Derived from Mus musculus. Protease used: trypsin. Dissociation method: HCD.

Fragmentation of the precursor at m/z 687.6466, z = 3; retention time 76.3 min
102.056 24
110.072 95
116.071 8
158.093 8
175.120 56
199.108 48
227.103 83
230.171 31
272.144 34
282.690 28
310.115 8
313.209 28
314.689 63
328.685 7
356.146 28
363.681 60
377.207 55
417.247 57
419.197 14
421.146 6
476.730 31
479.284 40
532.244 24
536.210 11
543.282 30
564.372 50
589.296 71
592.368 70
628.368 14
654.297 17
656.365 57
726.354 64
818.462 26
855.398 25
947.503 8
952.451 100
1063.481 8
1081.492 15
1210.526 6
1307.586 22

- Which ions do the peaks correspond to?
  imm(E) 102.056, imm(H) 110.072, y1-NH3 158.093, y1 175.120, internal-PE-CO 199.108, internal-PE 227.103, intact tag 230.171, internal-HGD 310.115, internal-PEE 356.146, y6(2+) 363.681, b1 377.207, y3 417.247, y7-H2O(2+) 419.197, y8(2+) 476.730, y9-H2O(2+) 532.244, internal-PEHGD 536.210, b3-H3PO4 543.282, y5 589.296, y11(2+) 654.297, b4-H3PO4 656.365, y6 726.354, y7 855.398, y8 952.451, y9-H2O 1063.481, y9 1081.492, y10 1210.526, y11 1307.586

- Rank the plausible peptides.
  [TMT6plex]-M[Oxidation]PS[Phospho]IPEEPEHGDLER (firm)

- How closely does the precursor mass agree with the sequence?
  m/z (calc) = 687.6448; error = +2.7 ppm.

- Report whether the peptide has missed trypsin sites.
  None.

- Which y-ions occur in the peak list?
  y1, y3, y5, y6, y7, y8, y9, y10 and y11.

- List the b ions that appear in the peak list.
  b1.